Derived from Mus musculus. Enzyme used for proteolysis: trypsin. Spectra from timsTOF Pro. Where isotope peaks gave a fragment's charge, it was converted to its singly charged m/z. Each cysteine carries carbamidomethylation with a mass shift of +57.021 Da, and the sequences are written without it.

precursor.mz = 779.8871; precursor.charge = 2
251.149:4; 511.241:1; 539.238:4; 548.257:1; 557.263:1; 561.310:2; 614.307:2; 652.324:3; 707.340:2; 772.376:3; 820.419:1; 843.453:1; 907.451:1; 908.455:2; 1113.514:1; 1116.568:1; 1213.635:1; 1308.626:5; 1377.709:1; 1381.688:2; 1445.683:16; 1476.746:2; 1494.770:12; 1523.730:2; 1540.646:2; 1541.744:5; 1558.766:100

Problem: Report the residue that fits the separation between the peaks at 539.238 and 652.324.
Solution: They sit 113.086 apart, and that matches leucine or isoleucine (L/I) (residue mass 113.084).

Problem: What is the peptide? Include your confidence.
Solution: IHQCISINM(+15.99)LADK, almost certain, 99%

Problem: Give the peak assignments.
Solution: 251.149 b2; 511.241 a4; 539.238 b4; 548.257 b9-18(2+); 557.263 b9(2+); 652.324 b5; 707.340 y6; 820.419 y7; 843.453 y8-64; 907.451 y8; 1113.514 b9; 1116.568 y10-64; 1308.626 y11; 1381.688 y12-64; 1445.683 y12; 1558.766 prec

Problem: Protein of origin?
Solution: Eukaryotic translation initiation factor 3 subunit E (Eif3e, P60229), residues 347 to 359.

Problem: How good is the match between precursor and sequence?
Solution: Against the calculated m/z of 779.8894, the error is -3.0 ppm.

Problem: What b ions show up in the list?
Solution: b2, b4, b5 and b9.

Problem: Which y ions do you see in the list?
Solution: y6, y7, y8, y11 and y12.